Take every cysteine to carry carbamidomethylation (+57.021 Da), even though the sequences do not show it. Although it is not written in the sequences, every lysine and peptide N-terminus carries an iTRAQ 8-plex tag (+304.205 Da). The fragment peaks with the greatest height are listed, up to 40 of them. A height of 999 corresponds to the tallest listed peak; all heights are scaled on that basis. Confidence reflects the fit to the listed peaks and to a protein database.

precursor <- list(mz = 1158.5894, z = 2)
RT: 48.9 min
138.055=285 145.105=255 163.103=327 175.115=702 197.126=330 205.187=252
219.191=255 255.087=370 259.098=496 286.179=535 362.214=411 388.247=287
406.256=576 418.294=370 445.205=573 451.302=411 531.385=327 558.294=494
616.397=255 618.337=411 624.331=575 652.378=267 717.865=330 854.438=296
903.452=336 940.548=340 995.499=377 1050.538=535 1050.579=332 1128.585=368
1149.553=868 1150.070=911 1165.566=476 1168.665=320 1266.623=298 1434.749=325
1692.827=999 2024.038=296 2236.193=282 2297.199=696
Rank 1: GFDEEIRDFVGEQMALR (prob. 0.90)
Modified residues: only the fixed ones | Error: +5.2 ppm | Explained intensity: 29% | Backbone bonds with an ion: 6 of 16
Fragment matches:
ion	m/z
y5	618.337
b3	624.331
b6	995.499
y9	1050.538
precursor-NH3^2+	1150.070
y10	1165.566
b8	1266.623
y12	1434.749
y14	1692.827

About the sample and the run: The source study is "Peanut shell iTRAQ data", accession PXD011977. The biological material was derived from Arachis hypogaea. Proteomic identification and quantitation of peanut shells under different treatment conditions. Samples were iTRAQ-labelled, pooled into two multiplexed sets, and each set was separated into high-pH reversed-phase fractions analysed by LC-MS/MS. The sample: run type: fraction series; material: shell; extract: high-pH reversed-phase peptide fraction; itraq channels: mixed treatment conditions. The peptides result from digestion with trypsin. Spectra from TripleTOF 5600.